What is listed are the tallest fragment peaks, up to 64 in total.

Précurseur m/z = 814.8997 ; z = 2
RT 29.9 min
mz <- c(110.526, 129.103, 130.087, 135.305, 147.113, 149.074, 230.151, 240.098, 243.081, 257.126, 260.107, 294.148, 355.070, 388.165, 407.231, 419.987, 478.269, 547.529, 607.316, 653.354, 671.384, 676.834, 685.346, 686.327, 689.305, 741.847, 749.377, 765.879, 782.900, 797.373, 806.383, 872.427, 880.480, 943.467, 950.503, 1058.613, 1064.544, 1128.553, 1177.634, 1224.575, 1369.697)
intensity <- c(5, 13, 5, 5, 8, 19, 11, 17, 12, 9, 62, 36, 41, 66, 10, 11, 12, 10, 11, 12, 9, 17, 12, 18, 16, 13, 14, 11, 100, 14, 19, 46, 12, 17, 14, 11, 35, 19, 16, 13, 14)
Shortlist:
* MQQLNAAHQEALM[Oxidation]K, 0.99
Formula: C67H113N21O22S2; Share of listed intensity explained: 76%; Cleavages seen: 11 of 13; Precursor neutral mass: 1627.785 Da; Residues the ladder does not order: N5-A6, H8-Q9
Marked peaks:
- 129.10: y1-H2O
- 130.09: y1-NH3
- 147.11: y1
- 230.15: y2-CH4SO
- 243.08: b2-NH3
- 257.13: int. QQ
- 260.11: b2
- 294.15: y2
- 388.17: b3
- 407.23: y3
- 478.27: y4
- 607.32: y5
- 653.35: y12-CH4SO(2+)
- 676.83: y12-NH3(2+)
- 685.35: y12(2+)
- 686.33: b6
- 741.85: b13(2+)
- 749.38: y13(2+)
- 782.90: p-CH4SO(2+)
- 806.38: p-NH3(2+)
- 872.43: y7
- 943.47: y8
- 950.50: y9-CH4SO
- 1064.54: y10-CH4SO
- 1128.55: y10
- 1177.63: y11-CH4SO
- 1369.70: y12

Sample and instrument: Origin (species): Homo sapiens. Digest: trypsin. Fragmentation method: HCD.